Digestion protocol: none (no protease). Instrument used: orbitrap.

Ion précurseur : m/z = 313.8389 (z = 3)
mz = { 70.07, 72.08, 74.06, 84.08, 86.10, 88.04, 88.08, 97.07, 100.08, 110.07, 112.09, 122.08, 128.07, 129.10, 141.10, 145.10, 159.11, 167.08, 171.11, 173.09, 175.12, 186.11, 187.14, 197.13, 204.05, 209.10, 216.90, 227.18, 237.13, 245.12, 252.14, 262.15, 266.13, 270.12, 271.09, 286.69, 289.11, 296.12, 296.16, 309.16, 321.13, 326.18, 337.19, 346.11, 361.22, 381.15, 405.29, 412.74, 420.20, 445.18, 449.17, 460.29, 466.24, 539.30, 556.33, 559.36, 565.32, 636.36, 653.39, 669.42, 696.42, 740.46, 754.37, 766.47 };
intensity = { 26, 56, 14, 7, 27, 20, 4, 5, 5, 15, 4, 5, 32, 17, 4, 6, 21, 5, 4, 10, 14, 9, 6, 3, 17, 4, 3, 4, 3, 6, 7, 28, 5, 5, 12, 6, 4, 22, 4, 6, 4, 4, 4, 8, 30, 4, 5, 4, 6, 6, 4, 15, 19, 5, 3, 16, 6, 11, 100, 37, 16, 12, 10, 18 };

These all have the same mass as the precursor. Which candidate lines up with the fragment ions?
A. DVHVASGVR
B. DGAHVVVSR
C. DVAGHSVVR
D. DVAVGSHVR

The answer is B. Matches (b and y ions) = 2 for A, 8 for B, 3 for C and 2 for D.

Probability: 0.99
Fragment matches: {"y1": 175.12, "y2": 262.15, "y3": 361.22, "y4": 460.29, "y5": 559.36, "y6": 696.42, "y8++": 412.74, "b4": 381.15, "y2-NH3": 245.12, "a1": 88.04, "GAH internal": 266.13, "immonium V": 72.08, "immonium H": 110.07, "immonium R-NH3": 112.09}